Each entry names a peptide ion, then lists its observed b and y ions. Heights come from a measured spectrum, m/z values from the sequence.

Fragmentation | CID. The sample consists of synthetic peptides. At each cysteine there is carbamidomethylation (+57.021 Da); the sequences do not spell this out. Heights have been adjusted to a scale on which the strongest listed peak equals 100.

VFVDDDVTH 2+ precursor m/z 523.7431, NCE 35
247.14	32 <b2+>
346.21	7 <b3+>
356.19	1 <y3+>
400.67	3 <y7++>
461.24	3 <b4+>
471.22	3 <y4+>
474.21	10 <y8++>
576.27	1 <b5+>
586.25	6 <y5+>
701.27	32 <y6+>
800.34	100 <y7+>
947.41	5 <y8+>

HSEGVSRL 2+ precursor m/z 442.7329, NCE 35
225.10	64 <b2+>
288.20	2 <y2+>
354.14	11 <b3+>
374.20	2 <y7++>
375.24	10 <y3+>
377.19	57 <b7++>
411.16	5 <b4+>
474.30	4 <y4+>
510.23	8 <b5+>
531.32	44 <y5+>
597.26	2 <b6+>
660.37	99 <y6+>
747.40	100 <y7+>

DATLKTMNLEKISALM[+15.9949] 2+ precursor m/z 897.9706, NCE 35
279.14	16 <y2+>
288.12	8 <b3+>
350.17	8 <y3+>
401.20	13 <b4+>
437.21	24 <y4+>
438.22	3 <b8++>
460.76	1 <y8++>
494.76	2 <b9++>
529.30	10 <b5+>
550.29	14 <y5+>
559.28	2 <b10++>
583.30	2 <y10++>
623.33	3 <b11++>
630.35	23 <b6+>
633.83	2 <y11++>
678.39	35 <y6+>
679.87	23 <b12++>
697.87	30 <y12++>
723.39	15 <b13++>
754.41	20 <y13++>
758.91	33 <b14++>
761.39	23 <b7+>
804.94	23 <y14++>
807.43	51 <y7+>
815.45	100 <b15++>
840.46	74 <y15++>
875.43	21 <b8+>
920.51	21 <y8+>
988.51	36 <b9+>
1034.56	31 <y9+>
1117.56	42 <b10+>
1165.60	27 <y10+>
1245.65	27 <b11+>
1266.64	61 <y11+>
1358.73	52 <b12+>
1394.74	14 <y12+>
1445.77	21 <b13+>
1507.82	1 <y13+>
1516.80	26 <b14+>
1629.89	6 <b15+>

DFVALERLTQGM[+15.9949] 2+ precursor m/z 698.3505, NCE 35
223.07	20 <y2+>
263.10	3 <b2+>
351.13	12 <y3+>
362.17	3 <b3+>
433.21	17 <b4+>
452.18	14 <y4+>
472.76	2 <b8++>
517.77	1 <y9++>
523.29	1 <b9++>
546.29	7 <b5+>
565.27	8 <y5+>
567.30	9 <y10++>
587.32	3 <b10++>
615.83	4 <b11++>
640.84	7 <y11++>
675.33	8 <b6+>
721.37	6 <y6+>
831.44	9 <b7+>
850.41	11 <y7+>
944.52	25 <b8+>
963.49	21 <y8+>
1034.53	6 <y9+>
1045.57	35 <b9+>
1133.60	1 <y10+>
1173.63	100 <b10+>
1230.65	7 <b11+>

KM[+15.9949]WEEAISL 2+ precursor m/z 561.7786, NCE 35
219.13	47 <y2+>
332.22	4 <y3+>
396.17	3 <b6++>
403.26	3 <y4+>
452.72	17 <b7++>
462.22	2 <b3+>
496.23	57 <b8++>
532.30	3 <y5+>
591.26	3 <b4+>
661.34	1 <y6+>
720.30	6 <b5+>
791.34	15 <b6+>
904.42	100 <b7+>
991.46	11 <b8+>

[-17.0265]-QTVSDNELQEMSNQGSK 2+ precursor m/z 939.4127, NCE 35
291.17	11 <y3+>
312.16	1 <b3+>
399.19	3 <b4+>
419.22	10 <y4+>
514.21	4 <b5+>
533.27	28 <y5+>
561.27	3 <y10++>
620.30	92 <y6+>
628.26	10 <b6+>
682.81	3 <y12++>
740.32	18 <y13++>
751.34	67 <y7+>
757.30	100 <b7+>
783.84	80 <y14++>
833.37	15 <y15++>
870.38	53 <b8+>
880.38	94 <y8+>
883.90	4 <y16++>
998.44	13 <b9+>
1008.44	74 <y9+>
1121.53	43 <y10+>
1127.49	89 <b10+>
1250.57	12 <y11+>
1258.53	37 <b11+>
1345.56	16 <b12+>
1364.61	9 <y12+>
1459.60	2 <b13+>
1479.64	3 <y13+>
1587.66	13 <b14+>
1644.68	5 <b15+>
1731.71	3 <b16+>

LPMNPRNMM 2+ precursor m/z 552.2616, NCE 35
211.14	5 <b2+>
281.10	2 <y2+>
324.65	5 <y5++>
342.18	2 <b3+>
355.19	1 <b6++>
381.67	2 <y6++>
412.22	3 <b7++>
447.19	6 <y7++>
456.23	13 <b4+>
477.74	16 <b8++>
495.72	100 <y8++>
648.30	41 <y5+>
709.38	2 <b6+>
762.34	27 <y6+>
823.42	3 <b7+>
893.38	25 <y7+>
954.46	5 <b8+>
990.43	6 <y8+>